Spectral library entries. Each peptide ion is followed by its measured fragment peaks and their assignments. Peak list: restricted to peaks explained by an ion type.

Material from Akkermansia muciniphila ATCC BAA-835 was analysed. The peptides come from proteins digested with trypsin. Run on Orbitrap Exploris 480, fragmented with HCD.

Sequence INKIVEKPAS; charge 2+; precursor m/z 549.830
141.102	9.92 = int PA-CO
159.077	11.24 = y2-H2O
169.097	21.87 = int PA
185.165	12.29 = int IV-CO
211.107	9.43 = b2-NH3
213.160	11.91 = int IV
226.154	11.31 = int KP
228.134	32.56 = b2
240.134	24.62 = int EK-H2O
243.145	30.48 = int NK
256.128	11.96 = y3-H2O
258.144	16.53 = int EK
274.140	66.82 = y3
339.203	24.03 = b3-NH3
342.203	11.28 = int IVE
356.230	34.82 = b3
357.213	14.23 = int VEK
384.226	10.50 = y4-H2O
402.235	36.06 = y4
427.754	11.05 = y8-NH3 2+
436.267	54.18 = y8 2+
451.307	11.59 = b4-H2O
452.290	10.30 = b4-NH3
469.314	44.99 = b4
484.775	12.50 = y9-NH3 2+
493.288	45.14 = y9 2+
531.275	46.18 = y5
541.320	21.65 = precursor-NH3 2+
630.346	100.00 = y6
697.428	11.27 = b6
743.430	84.22 = y7
871.526	35.82 = y8
Estimated probability: 0.99